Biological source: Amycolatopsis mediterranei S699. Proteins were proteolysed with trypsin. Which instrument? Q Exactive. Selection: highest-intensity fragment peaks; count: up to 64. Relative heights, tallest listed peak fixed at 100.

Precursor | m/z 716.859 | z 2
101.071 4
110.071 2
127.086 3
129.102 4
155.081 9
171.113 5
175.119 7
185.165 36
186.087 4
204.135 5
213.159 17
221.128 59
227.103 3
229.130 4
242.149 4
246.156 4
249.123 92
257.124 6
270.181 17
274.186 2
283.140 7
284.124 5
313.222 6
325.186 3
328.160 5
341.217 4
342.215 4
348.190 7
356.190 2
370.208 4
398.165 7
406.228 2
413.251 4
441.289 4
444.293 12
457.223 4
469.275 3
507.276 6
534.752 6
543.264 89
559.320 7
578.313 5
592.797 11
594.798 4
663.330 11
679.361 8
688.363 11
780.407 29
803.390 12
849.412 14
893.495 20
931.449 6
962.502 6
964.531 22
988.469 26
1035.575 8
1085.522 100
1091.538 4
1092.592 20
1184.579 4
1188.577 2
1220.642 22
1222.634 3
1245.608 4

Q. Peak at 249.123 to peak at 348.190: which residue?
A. Subtraction gives 99.067, which matches the residue mass of valine (V) (99.068).

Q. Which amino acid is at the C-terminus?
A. Arginine, symbol R.

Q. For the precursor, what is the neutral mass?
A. First m/z − 1.00728, then × 2: 1431.703 Da.

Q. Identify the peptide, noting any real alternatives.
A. TFVPGQDEDAVVR, secure, 99%

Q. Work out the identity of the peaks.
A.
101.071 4 immonium Q
110.071 2 unassigned
127.086 3 internal-PG-CO
129.102 4 unassigned
155.081 9 internal-PG
171.113 5 internal-AV
175.119 7 y1
185.165 36 unassigned
186.087 4 internal-GQ
204.135 5 unassigned
213.159 17 unassigned
221.128 59 a2
227.103 3 unassigned
229.130 4 unassigned
242.149 4 unassigned
246.156 4 unassigned
249.123 92 b2
257.124 6 unassigned
270.181 17 unassigned
274.186 2 y2
283.140 7 internal-PGQ
284.124 5 unassigned
313.222 6 unassigned
325.186 3 unassigned
328.160 5 unassigned
341.217 4 unassigned
342.215 4 unassigned
348.190 7 b3
356.190 2 unassigned
370.208 4 unassigned
398.165 7 internal-PGQD
406.228 2 unassigned
413.251 4 unassigned
441.289 4 unassigned
444.293 12 y4
457.223 4 y8-H2O 2+
469.275 3 unassigned
507.276 6 unassigned
534.752 6 y10-NH3 2+
543.264 89 y10 2+
559.320 7 y5
578.313 5 unassigned
592.797 11 y11 2+
594.798 4 unassigned
663.330 11 unassigned
679.361 8 unassigned
688.363 11 y6
780.407 29 unassigned
803.390 12 y7
849.412 14 unassigned
893.495 20 unassigned
931.449 6 y8
962.502 6 unassigned
964.531 22 unassigned
988.469 26 y9
1035.575 8 unassigned
1085.522 100 y10
1091.538 4 unassigned
1092.592 20 unassigned
1184.579 4 unassigned
1188.577 2 unassigned
1220.642 22 unassigned
1222.634 3 unassigned
1245.608 4 unassigned
Another precursor seems to contribute: VLGAGAAITTATSTAK (2+, m/z 716.90): b2 213.16, b3 270.18, b4 341.22, y4 406.23, b6 469.28, y5 507.28, y6 578.31, y7 679.36, y8 780.41, y9 893.50, y10 964.53, y11 1035.58, y12 1092.59, y14 1220.64